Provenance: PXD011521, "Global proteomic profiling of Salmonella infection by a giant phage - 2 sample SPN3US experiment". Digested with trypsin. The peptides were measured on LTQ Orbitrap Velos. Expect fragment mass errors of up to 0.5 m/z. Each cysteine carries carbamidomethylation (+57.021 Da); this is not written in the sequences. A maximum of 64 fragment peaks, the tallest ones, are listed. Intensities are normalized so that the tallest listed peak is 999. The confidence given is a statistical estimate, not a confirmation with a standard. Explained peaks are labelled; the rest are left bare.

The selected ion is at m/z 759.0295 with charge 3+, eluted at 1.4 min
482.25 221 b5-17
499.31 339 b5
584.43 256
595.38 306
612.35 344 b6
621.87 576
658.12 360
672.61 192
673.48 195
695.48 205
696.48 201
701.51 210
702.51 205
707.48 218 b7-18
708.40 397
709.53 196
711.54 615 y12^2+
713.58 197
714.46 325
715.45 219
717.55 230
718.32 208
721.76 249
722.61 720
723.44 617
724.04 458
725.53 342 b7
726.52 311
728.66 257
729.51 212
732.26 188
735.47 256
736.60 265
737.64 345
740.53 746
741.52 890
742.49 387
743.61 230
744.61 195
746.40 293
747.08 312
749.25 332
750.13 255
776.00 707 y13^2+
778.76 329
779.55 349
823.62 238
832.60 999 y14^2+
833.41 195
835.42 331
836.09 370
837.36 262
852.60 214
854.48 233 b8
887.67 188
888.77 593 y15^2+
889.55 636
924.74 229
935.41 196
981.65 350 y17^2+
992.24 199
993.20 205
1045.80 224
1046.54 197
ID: ALENALLEFP[Oxidation]GCAM[Oxidation]VISHDR, probability 0.45; alternatively ALENALLEFP[Oxidation]GCAMVISH[Oxidation]DR, probability 0.15; alternatively ALENALLEFPGCAM[Oxidation]VISH[Oxidation]DR, probability 0.15; alternatively something else, probability 0.25
Positional isomers that this scan does not fully resolve.